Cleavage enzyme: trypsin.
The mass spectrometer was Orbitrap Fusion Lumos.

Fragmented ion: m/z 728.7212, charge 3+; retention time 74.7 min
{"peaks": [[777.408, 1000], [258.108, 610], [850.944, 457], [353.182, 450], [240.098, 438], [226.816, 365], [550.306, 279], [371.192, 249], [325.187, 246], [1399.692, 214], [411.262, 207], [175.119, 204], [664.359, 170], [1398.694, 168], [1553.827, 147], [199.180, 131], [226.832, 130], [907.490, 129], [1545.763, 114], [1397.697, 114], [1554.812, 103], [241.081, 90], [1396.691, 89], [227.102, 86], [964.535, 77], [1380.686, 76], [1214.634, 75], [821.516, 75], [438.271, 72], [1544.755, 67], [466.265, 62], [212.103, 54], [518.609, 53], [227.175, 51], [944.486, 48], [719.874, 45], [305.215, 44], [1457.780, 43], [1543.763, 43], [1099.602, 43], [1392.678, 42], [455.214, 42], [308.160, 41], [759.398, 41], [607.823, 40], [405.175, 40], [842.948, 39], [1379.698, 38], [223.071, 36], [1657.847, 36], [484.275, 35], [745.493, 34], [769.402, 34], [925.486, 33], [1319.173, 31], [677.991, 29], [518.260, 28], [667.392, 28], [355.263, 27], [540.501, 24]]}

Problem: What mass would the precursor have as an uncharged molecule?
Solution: It comes to 2183.142 Da, via (m/z − 1.00728) × 3.

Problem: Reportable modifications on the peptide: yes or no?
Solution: Yes. The peptide carries the following: a TMTpro tag on K12.

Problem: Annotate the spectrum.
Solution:
  175.119 y1
  821.516 y4
  411.262 y4^2
  1099.602 y6
  550.306 y6^2
  1214.634 y7
  607.823 y7^2
  664.359 y8^2
  777.408 y10^2
  850.944 y11^2
  907.490 y12^2
  258.108 b2
  371.192 b3
  484.275 b4
  719.874 y9-H2O^2
  240.098 b2-H2O
  241.081 b2-NH3
  353.182 b3-H2O
  466.265 b4-H2O
  199.180 internal II-CO
  227.102 internal PE
  227.175 internal II
  455.214 internal PEID
  305.215 tag ion

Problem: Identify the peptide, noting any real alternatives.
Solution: EQIIFPEIDYDK(tmtpro)VDR
Match probability: 99%
Lower-ranked matches: none